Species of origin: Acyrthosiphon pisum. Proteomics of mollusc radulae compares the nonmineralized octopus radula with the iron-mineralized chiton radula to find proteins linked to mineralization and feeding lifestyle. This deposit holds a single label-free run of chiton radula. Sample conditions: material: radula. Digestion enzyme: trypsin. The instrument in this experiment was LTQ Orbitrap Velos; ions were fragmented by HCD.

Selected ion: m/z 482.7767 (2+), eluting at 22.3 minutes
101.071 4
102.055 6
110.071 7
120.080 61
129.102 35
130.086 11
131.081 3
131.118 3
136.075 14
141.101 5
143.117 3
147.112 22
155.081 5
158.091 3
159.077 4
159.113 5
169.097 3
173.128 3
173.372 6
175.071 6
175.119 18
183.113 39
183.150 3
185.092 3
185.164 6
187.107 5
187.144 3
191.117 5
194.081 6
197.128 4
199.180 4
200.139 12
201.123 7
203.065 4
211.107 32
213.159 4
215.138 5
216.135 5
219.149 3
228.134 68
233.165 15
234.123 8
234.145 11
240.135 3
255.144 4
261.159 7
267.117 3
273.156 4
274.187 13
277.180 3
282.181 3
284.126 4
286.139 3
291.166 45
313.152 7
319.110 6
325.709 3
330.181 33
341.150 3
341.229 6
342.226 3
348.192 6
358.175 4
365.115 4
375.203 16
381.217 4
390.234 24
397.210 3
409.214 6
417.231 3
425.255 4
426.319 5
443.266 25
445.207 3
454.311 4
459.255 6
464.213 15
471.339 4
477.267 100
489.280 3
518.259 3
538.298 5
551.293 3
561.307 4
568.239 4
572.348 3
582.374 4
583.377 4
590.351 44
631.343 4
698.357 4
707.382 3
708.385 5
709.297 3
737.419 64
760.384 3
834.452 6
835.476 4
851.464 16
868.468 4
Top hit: LNFISVGSK, secure
Modified residues: none
Monoisotopic mass: 963.5389 Da
Matched intensity: 66%
Cleavages seen: 8 of 8
Measured neutral mass: 963.539 Da
Assignments:
120.08 imm(F)
129.10 y1-H2O
130.09 y1-NH3
147.11 y1
173.13 int. IS-CO
183.11 int. IS-H2O
187.11 y4-NH3^2
200.14 a2
201.12 int. IS
211.11 b2-NH3
216.14 y2-H2O
228.13 b2
233.17 int. FI-CO
234.15 y2
261.16 int. FI
273.16 y3-H2O
291.17 y3
330.18 int. FIS-H2O
348.19 int. FIS
358.18 b3-NH3
375.20 b3
390.23 y4
417.23 y8-H2O^2
459.26 y5-H2O
477.27 y5
590.35 y6
737.42 y7
851.46 y8